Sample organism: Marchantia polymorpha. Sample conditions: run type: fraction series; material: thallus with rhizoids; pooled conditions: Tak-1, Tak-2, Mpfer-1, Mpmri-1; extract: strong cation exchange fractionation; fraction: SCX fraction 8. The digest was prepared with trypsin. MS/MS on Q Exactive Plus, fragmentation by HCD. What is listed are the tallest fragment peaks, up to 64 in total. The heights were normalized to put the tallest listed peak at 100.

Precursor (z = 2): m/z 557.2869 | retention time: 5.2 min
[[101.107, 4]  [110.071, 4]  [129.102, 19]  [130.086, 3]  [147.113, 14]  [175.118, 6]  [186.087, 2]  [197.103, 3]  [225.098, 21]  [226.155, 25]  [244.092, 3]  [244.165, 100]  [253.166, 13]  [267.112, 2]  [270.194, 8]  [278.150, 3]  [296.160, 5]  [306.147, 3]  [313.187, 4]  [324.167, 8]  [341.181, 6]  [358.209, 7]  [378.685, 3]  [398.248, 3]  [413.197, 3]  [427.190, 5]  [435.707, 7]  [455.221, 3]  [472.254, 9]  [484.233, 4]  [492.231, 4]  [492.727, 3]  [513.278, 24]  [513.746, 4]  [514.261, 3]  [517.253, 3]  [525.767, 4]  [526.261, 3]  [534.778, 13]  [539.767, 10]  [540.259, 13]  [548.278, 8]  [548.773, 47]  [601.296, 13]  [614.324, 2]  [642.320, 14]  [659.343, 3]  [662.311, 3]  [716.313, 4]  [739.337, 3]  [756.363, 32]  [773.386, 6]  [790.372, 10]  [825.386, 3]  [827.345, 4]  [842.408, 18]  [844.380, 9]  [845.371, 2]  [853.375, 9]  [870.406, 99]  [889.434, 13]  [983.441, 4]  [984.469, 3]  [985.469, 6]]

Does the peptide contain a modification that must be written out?
None.

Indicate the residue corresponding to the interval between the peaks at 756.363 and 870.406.
The observed gap, 114.043, agrees with the residue mass of asparagine (N), 114.043.

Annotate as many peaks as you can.
mz,ion
147.113,y(1)+
244.165,y(2)+
358.209,y(3)+
472.254,y(4)+
601.296,y(5)+
844.380,y(7)+
270.194,b(2)+
398.248,b(3)+
513.278,b(4)+
642.320,b(5)+
756.363,b(6)+
378.685,b(6)++
870.406,b(7)+
435.707,b(7)++
484.233,b(8)++
129.102,y(1)-H2O+
130.086,y(1)-NH3+
226.155,y(2)-H2O+
341.181,y(3)-NH3+
455.221,y(4)-NH3+
492.231,y(8)-NH3++
253.166,b(2)-NH3+
739.337,b(6)-NH3+
853.375,b(7)-NH3+
427.190,b(7)-NH3++
614.324,a(5)+
842.408,a(7)+
548.278,p-H2O++
548.773,p-NH3++
244.092,internal QD
101.107,immonium K

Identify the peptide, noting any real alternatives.
LRQDENNPK, probability 0.99
Likely co-fragmented peptide: SHVQTEQER/2 at m/z 557.27, with y(1)+ 175.118, b(2)+ 225.098, b(3)+ 324.167, y(5)+ 662.311, y(6)+ 790.372, y(7)+ 889.434